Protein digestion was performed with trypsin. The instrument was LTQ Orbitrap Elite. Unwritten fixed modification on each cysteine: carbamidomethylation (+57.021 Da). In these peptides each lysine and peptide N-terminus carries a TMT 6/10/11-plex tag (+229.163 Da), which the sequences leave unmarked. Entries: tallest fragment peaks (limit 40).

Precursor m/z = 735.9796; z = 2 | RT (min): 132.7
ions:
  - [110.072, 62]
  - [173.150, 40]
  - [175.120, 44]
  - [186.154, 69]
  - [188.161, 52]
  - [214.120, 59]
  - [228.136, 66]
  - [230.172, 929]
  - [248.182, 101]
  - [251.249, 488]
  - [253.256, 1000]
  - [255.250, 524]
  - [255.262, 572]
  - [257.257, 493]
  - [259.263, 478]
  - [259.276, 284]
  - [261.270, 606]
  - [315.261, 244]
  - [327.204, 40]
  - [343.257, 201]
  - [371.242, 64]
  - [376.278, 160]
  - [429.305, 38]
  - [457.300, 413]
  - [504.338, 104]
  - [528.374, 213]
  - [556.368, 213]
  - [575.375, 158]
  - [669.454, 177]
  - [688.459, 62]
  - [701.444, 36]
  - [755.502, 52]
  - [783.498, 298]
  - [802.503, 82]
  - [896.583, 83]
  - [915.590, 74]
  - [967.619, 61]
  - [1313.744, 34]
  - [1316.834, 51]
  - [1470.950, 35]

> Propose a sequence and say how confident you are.
INVLNIAQK
ID confidence: 99%
Close rivals: none close

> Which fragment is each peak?
230.172 = tag ion, 457.300 = b2, 783.498 = b5, 315.261 = a1, 556.368 = b3, 528.374 = a3, 343.257 = b1, 669.454 = b4, 376.278 = y1, 575.375 = y3, 504.338 = y2, 896.583 = b6, 802.503 = y5, 915.590 = y6, 688.459 = y4, 967.619 = b7, 755.502 = a5, 327.204 = int NVL, 429.305 = a2, 1470.950 = p